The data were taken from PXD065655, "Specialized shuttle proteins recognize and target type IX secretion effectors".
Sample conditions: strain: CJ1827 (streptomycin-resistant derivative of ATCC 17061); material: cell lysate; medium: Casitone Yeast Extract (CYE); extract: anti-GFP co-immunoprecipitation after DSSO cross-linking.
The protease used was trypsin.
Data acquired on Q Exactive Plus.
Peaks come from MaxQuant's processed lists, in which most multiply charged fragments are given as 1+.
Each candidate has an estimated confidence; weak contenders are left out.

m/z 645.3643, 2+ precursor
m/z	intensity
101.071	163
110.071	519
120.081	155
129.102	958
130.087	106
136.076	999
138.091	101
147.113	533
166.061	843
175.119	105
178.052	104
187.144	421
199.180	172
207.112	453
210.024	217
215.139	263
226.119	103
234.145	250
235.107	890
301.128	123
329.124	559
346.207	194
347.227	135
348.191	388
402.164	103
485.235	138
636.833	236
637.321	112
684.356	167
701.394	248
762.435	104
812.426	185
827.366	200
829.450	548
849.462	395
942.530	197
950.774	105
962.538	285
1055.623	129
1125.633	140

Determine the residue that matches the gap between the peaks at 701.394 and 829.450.
The residue mass of glutamine (Q) is 128.059, which matches the gap of 128.056.

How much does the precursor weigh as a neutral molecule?
Multiplying (m/z − 1.00728) by 2 gives a neutral mass of 1288.714 Da.

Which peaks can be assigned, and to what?
147.113 (y1); 346.207 (y4); 701.394 (y7); 829.450 (y8); 942.530 (y9); 1055.623 (y10); 235.107 (b2); 348.191 (b3); 129.102 (y1-H2O); 130.087 (y1-NH3); 812.426 (y8-NH3); 207.112 (a2); 101.071 (imm. Q); 136.076 (imm. Y)

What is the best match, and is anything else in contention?
YALIQQNIGAAK
Match confidence: firm, 99%
Alternatives: -

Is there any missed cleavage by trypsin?
The peptide contains none.

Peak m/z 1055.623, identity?
The ion observed at m/z 1055.623 is y10. It represents the last 10 residues (LIQQNIGAAK), charge 1+.

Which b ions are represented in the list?
b2 and b3.